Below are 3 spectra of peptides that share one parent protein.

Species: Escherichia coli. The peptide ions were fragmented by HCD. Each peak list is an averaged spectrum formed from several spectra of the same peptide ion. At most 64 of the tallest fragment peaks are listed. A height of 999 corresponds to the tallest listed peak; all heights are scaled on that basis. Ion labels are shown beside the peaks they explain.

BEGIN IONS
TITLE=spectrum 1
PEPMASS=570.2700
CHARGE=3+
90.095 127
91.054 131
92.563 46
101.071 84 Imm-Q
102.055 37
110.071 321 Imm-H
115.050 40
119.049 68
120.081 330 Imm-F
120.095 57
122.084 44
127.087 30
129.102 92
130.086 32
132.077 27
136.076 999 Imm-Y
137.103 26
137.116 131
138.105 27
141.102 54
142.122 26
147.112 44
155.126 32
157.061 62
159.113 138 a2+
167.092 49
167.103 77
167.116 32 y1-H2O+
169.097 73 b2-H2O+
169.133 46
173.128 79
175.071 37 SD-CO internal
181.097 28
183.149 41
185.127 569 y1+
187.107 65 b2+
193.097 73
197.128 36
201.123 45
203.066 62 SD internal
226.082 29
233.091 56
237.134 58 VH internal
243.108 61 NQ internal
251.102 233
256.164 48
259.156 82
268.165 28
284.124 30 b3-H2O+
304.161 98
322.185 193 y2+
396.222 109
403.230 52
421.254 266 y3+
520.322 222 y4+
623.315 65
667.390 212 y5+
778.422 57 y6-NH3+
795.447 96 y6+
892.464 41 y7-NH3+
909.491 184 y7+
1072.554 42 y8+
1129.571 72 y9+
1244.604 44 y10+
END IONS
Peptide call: VSDYDGYNQFVVHR(+10.01) 0.99

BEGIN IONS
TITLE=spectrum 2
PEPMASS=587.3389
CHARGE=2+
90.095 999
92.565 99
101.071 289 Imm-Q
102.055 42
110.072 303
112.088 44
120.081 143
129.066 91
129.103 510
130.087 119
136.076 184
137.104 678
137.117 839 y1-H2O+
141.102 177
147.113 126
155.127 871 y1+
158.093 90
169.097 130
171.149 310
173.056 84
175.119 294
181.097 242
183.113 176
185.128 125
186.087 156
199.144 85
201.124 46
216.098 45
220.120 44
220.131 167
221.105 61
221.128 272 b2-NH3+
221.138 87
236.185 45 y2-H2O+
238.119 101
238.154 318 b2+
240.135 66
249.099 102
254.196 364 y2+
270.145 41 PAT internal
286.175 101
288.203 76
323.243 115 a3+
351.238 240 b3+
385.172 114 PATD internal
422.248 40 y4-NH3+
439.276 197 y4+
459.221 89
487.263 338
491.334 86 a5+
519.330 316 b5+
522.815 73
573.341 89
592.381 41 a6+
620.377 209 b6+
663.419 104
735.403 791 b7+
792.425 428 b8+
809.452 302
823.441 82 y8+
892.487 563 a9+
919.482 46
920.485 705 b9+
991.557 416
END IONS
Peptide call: AR(+10.01)LPATDGQVK(+8.01) 0.99

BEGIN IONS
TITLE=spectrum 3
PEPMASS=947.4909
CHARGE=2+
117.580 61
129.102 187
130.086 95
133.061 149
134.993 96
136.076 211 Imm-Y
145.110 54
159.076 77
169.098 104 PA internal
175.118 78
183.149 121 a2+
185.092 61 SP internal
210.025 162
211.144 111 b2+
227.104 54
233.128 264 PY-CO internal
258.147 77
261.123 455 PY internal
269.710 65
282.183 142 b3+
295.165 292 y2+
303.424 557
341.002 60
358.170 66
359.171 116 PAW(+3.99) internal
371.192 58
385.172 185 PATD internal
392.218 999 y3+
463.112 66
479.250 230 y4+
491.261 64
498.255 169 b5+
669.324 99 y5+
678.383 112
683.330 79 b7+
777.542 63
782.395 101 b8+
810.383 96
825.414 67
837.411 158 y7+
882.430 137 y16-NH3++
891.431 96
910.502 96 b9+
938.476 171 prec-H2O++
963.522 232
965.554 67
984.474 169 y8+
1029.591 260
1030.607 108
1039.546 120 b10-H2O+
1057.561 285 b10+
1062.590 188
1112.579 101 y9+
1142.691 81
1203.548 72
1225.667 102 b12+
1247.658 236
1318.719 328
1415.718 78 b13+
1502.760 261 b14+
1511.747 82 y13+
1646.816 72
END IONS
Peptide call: LPATDGQVKFPAW(+3.99)SPYL 0.99

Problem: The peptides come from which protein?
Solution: Tol-Pal system protein TolB (tolB, P0A855).

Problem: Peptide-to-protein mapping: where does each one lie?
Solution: VSDYDGYNQFVVHR (184-197), ARLPATDGQVK (412-422), LPATDGQVKFPAWSPYL (414-430).

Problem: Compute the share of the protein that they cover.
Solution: 8% of the sequence (33 out of 430 residues).